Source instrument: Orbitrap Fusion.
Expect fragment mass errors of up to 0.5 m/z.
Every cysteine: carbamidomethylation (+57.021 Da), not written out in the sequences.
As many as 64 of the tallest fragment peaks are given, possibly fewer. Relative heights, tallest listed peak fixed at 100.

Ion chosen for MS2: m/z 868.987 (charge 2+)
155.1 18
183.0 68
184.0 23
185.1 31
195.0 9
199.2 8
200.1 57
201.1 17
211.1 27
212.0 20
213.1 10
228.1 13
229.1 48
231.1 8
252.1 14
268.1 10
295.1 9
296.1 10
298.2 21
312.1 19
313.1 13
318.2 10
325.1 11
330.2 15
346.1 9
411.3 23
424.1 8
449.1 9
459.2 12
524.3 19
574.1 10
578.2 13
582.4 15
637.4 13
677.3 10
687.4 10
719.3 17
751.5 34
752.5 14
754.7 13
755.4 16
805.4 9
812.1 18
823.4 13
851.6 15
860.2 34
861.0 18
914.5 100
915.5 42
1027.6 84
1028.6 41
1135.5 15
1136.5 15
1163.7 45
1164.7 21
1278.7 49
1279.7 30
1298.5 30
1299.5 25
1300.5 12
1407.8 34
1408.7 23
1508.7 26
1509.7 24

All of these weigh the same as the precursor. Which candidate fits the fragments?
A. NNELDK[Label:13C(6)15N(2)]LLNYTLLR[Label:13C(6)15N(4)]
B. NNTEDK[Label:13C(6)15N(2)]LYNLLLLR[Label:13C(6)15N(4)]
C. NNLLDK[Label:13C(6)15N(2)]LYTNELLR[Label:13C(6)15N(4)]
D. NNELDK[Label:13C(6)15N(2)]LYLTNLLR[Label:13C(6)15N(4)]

B.

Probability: 0.99
Annotation:
185.1	y1+
298.2	y2+
411.3	y3+
524.3	y4+
637.4	y5+
751.5	y6+
914.5	y7+
1027.6	y8+
1163.7	y9+
582.4	y9++
1278.7	y10+
1407.8	y11+
1508.7	y12+
755.4	y12++
812.1	y13++
229.1	b2+
330.2	b3+
459.2	b4+
574.1	b5+
823.4	b7+
211.1	b2-H2O+
312.1	b3-H2O+
805.4	b7-H2O+
860.2	parent-H2O++
752.5	y6+ isotope
915.5	y7+ isotope
1028.6	y8+ isotope
1164.7	y9+ isotope
1279.7	y10+ isotope
1408.7	y11+ isotope
1509.7	y12+ isotope